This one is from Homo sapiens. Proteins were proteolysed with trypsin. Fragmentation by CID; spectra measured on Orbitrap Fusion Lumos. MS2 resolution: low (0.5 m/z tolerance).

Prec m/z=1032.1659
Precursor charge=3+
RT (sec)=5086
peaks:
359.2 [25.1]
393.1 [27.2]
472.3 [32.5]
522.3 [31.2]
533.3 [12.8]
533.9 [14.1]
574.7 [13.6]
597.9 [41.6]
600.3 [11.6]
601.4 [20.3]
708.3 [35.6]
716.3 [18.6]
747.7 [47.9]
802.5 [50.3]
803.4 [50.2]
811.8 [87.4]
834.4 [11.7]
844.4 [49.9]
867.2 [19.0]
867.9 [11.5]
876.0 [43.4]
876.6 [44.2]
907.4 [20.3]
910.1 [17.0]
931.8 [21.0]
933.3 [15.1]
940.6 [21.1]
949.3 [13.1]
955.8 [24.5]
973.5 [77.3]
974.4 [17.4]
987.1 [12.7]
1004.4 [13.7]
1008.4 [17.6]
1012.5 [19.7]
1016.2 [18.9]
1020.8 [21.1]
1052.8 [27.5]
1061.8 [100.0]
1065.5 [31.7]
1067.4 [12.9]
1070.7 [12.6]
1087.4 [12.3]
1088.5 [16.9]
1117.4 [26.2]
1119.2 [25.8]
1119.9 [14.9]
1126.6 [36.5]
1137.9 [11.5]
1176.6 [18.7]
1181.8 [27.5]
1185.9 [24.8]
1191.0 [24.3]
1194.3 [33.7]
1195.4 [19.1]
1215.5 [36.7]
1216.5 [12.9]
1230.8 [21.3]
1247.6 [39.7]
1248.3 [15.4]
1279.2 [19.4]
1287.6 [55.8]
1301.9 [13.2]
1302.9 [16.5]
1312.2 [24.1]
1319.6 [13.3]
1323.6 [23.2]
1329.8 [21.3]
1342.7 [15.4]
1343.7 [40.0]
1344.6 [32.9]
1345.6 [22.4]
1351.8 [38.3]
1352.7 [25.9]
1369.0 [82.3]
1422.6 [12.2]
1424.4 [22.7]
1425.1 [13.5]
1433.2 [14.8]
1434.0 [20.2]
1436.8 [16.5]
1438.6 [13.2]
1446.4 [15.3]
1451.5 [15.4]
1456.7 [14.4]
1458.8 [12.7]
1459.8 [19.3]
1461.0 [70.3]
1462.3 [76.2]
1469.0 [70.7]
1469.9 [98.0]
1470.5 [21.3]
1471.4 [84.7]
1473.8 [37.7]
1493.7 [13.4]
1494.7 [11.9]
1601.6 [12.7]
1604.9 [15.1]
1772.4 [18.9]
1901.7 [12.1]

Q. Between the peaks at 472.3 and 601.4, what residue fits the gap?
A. The gap equals 129.1 and corresponds to glutamate (E), which has a residue mass of 129.0.

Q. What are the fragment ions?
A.
y3 +FAR 393.1
y4 +E 522.3
y6 +GE 708.3
y7 +K(tmt) 1065.5
y7 2+ 533.3
y8 2+ +E 597.9
y9 +E 1323.6
y10 +L 1436.8
y11 +G 1493.7
y11 2+ 747.7
y12 2+ +Q 811.8
y13 2+ +E 876.0
y14 2+ +E 940.6
y15 2+ +Q 1004.4
y16 2+ +N 1061.8
y18 2+ +EE 1191.0
y19 2+ +N 1247.6
y20 2+ +E 1312.2
y21 2+ +L 1369.0
b1 +(tmt)-E 359.2
b2 +L 472.3
b3 +E 601.4
b5 +NE 844.4
b6 +E 973.5
b7 +N 1087.4
b8 +Q 1215.5
b10 +EE 1473.8
b11 +Q 1601.6
b16 2+ 1194.3
b18 2+ +GE 1287.6
b19 2+ +E 1351.8
b20 2+ +F 1425.1
b21 2+ +A 1461.0
y8-H2O 1176.6
b10-NH3 1456.7
b19-H2O 2+ 1342.7
b6 isotope 974.4
b8 isotope 1216.5
y11 isotope 1494.7

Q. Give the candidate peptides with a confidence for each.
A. (tmt)-ELENEENQEEQGLEEK(tmt)GEEFAR
Certainty: very strong, 99%
Other candidates: nothing close

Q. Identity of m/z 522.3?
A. Identity of m/z 522.3: y4 - the last 4 residues (EFAR), charge 1+.

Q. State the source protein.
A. Protein NOXP20 (FAM114A1, Q8IWE2), residues 346 to 367.

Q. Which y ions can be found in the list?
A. y3, y4, y6, y7, y8, y9, y10, y11, y12, y13, y14, y15, y16, y18, y19, y20 and y21.

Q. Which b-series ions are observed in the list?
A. b1, b2, b3, b5, b6, b7, b8, b10, b11, b16, b18, b19, b20 and b21.